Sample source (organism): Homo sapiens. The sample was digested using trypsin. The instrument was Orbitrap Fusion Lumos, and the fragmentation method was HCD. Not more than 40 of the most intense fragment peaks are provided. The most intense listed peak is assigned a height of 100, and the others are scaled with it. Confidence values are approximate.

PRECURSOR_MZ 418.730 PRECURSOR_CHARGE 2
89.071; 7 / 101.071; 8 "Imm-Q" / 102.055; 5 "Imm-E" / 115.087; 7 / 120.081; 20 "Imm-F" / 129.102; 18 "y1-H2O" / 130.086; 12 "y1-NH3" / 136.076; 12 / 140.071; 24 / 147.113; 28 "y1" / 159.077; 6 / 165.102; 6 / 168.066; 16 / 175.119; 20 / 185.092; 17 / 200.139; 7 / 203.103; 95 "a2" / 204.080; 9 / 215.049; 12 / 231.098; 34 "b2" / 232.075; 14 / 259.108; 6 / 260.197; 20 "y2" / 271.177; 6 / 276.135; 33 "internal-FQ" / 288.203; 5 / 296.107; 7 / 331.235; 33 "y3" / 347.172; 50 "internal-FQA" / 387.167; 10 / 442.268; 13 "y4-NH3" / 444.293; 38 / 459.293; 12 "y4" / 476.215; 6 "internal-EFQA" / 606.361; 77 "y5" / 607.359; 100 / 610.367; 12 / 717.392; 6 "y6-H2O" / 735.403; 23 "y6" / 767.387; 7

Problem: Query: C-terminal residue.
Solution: Lysine [K].

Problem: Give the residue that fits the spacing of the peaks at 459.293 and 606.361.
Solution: Gap 147.068: phenylalanine (F), residue mass 147.068.

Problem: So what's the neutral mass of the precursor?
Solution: Neutral mass = 2 × (m/z − 1.00728) = 835.445 Da.

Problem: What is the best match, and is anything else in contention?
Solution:
* TEFQALK (very high, 99%)

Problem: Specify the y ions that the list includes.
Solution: y1, y2, y3, y4, y5 and y6.

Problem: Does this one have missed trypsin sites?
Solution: No missed sites.

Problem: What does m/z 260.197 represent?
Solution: At m/z 260.197 the ion is y2, which denotes the last 2 residues (LK), charge 1+.